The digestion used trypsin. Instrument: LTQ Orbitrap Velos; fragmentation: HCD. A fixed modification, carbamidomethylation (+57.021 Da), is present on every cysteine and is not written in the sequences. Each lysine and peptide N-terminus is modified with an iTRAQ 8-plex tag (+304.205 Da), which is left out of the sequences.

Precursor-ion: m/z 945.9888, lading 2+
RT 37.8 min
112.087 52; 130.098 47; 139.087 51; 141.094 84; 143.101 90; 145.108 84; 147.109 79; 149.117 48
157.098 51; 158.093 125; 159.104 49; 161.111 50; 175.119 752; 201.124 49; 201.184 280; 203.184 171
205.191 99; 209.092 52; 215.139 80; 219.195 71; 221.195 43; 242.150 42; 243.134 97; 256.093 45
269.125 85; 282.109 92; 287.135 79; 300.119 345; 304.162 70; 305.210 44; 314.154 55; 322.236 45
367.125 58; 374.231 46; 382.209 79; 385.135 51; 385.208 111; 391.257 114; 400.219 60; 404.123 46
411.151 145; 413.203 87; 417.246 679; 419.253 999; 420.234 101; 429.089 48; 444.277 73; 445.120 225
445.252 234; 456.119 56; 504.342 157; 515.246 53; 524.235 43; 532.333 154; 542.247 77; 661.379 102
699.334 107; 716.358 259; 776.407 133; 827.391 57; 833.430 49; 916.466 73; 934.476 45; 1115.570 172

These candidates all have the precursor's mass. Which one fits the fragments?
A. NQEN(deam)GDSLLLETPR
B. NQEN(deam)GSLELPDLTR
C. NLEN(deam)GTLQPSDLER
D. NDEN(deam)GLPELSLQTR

(C)
Totals of matched b and y ions: 2 for A, 2 for B, 11 for C and 2 for D.

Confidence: 99%
Peak annotations: {"175.12": "y1 +R", "304.16": "y2 +E", "417.25": "y3 +L", "716.36": "y6 +PSD", "1115.57": "y10", "419.25": "b1 +N", "532.33": "b2 +L", "661.38": "b3 +E", "776.41": "b4 +N(deam)", "833.43": "b5 +G", "934.48": "b6 +T", "158.09": "y1-NH3", "287.14": "y2-NH3", "400.22": "y3-NH3", "515.25": "y4-NH3", "699.33": "y6-NH3", "827.39": "y7-NH3", "916.47": "b6-H2O", "391.26": "a1", "504.34": "a2", "215.14": "internal-TL", "242.15": "internal-LQ", "243.13": "internal-LE", "282.11": "internal-PSD-H2O", "300.12": "internal-PSD", "413.20": "internal-PSDL", "542.25": "internal-PSDLE", "112.09": "immonium R-NH3", "305.21": "whole tag"}